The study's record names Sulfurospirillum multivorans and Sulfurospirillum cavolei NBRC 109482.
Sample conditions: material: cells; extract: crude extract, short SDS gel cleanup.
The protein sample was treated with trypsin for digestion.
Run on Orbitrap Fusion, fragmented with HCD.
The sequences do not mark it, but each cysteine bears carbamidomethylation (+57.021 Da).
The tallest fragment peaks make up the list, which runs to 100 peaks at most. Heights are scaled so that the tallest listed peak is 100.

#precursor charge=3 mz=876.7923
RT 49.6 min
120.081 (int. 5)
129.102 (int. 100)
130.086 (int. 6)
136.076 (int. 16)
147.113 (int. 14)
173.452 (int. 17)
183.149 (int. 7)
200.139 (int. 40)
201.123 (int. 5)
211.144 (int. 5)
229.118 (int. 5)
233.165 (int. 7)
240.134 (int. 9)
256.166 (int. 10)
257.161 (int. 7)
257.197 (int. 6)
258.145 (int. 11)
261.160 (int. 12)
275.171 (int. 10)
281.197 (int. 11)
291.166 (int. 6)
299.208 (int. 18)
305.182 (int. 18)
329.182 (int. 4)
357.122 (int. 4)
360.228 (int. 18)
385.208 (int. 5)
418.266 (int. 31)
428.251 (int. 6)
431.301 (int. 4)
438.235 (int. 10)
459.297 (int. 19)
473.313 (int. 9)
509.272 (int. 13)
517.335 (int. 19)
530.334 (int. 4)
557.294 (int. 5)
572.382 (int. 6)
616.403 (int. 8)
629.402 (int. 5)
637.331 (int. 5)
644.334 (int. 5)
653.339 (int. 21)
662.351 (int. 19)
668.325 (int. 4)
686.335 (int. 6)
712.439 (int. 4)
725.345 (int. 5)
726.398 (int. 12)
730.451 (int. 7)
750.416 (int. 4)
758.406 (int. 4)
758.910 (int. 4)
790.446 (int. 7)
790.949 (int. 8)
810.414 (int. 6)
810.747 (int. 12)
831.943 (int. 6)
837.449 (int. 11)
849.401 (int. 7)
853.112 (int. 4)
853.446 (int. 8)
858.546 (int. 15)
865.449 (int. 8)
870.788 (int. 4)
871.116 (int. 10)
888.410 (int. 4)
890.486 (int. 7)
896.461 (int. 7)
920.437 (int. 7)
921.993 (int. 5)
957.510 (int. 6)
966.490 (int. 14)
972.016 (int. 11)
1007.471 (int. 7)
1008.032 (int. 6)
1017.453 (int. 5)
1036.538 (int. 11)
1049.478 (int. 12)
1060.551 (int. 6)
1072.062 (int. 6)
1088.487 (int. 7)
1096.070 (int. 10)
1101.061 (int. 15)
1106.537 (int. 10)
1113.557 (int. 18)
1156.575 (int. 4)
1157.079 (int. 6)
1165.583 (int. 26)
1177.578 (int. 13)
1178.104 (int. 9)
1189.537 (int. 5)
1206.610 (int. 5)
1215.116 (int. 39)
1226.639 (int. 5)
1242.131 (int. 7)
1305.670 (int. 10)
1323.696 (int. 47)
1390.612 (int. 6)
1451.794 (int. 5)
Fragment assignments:
147.11  y1
275.17  y2
438.24  y3
509.27  y4
637.33  y5
750.42  y6
837.45  y7
966.49  y8
1113.56  y9
1226.64  y10
1323.70  y11
662.35  y11(2+)
1451.79  y12
726.40  y12(2+)
790.45  y13(2+)
890.49  y15(2+)
972.02  y16(2+)
1036.54  y17(2+)
1101.06  y18(2+)
1165.58  y19(2+)
1215.12  y20(2+)
810.41  y20(3+)
853.11  y21(3+)
200.14  b2
299.21  b3
428.25  b4
557.29  b5
686.34  b6
849.40  b7
920.44  b8
1049.48  b9
1177.58  b10
1305.67  b11
653.34  b11(2+)
758.41  b13(2+)
831.94  b14(2+)
896.46  b15(2+)
1060.55  b18(2+)
1096.07  b19(2+)
129.10  y1-H2O
130.09  y1-NH3
257.16  y2-H2O
258.15  y2-NH3
1156.58  y19-H2O(2+)
1157.08  y19-NH3(2+)
1206.61  y20-NH3(2+)
281.20  b3-H2O
668.33  b6-H2O
644.33  b11-H2O(2+)
870.79  p-H2O(3+)
871.12  p-NH3(3+)
183.15  int. PL-CO
201.12  int. SL
211.14  int. PL
229.12  int. VE
233.17  int. LF-CO
257.20  int. KK
261.16  int. LF
329.18  int. AEK
120.08  Imm-F
136.08  Imm-Y
758.91  b13(2+) isotope
790.95  y13(2+) isotope
810.75  y20(3+) isotope
853.45  y21(3+) isotope
Best hit: AKVEEEYAEKKPLFESLQAYQK
How sure: 99%
Mods: none; Bonds covered: 21 of 21; Protein match: Iron chelate uptake transporter (FeCT) family, periplasmic substrate binding protein (SMUL_0095, A0AA86DWY5); Residues: 256-277; Taxon: Sulfurospirillum multivorans; Neutral mass: 2627.355 Da